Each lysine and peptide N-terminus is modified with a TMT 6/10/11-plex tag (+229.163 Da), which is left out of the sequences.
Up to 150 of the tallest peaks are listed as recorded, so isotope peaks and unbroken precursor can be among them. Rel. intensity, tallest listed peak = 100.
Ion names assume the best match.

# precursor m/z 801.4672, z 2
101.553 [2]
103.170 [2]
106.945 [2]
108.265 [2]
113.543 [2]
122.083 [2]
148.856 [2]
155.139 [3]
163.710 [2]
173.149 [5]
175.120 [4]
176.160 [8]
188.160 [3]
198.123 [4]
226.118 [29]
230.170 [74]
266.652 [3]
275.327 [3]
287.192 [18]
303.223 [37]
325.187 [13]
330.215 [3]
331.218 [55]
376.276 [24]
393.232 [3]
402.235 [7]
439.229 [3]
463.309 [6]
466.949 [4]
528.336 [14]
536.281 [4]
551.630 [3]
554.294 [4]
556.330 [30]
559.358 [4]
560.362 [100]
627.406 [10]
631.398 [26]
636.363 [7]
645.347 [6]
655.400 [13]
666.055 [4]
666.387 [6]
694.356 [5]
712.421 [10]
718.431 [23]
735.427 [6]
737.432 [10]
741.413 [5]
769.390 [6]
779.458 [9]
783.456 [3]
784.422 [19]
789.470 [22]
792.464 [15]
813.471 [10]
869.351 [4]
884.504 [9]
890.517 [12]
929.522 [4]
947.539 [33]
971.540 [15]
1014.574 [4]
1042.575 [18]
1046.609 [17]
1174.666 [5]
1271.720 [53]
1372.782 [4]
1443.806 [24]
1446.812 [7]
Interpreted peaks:
y(1) +K	376.28
y(2) +S	463.31
y(3) +P	560.36
y(4) +A	631.40
y(5) +S	718.43
y(6) +A	789.47
y(7) +T	890.52
y(8) +G	947.54
y(9) +V	1046.61
y(10) +Q	1174.67
y(11) +P	1271.72
y(11)++	636.36
b(1) +T	331.22
b(3) +PQ	556.33
b(4) +V	655.40
b(5) +G	712.42
b(6) +T	813.47
b(7) +A	884.50
b(8) +S	971.54
b(9) +A	1042.58
y(8)-H2O	929.52
a(1)	303.22
a(3)	528.34
a(4)	627.41
a(9)	1014.57
precursor-H2O++	792.46
int PQ-CO	198.12
int PQ	226.12
int PQV	325.19
int PQVGTA	554.29
tag ion	230.17
Best match: TPQVGTASAPSK (confidence 99%)
Error: +0.5 ppm; Cleavages seen: 11 of 11; Taxon: Canis lupus; Observed mass: 1600.920 Da; Residues whose order the peaks leave open: none

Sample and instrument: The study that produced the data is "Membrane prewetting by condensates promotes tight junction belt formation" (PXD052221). The sample was sourced from Canis lupus familiaris. The sample: strain: MDCK-II. Digestion was done with trypsin. Acquisition instrument: Orbitrap Fusion Lumos.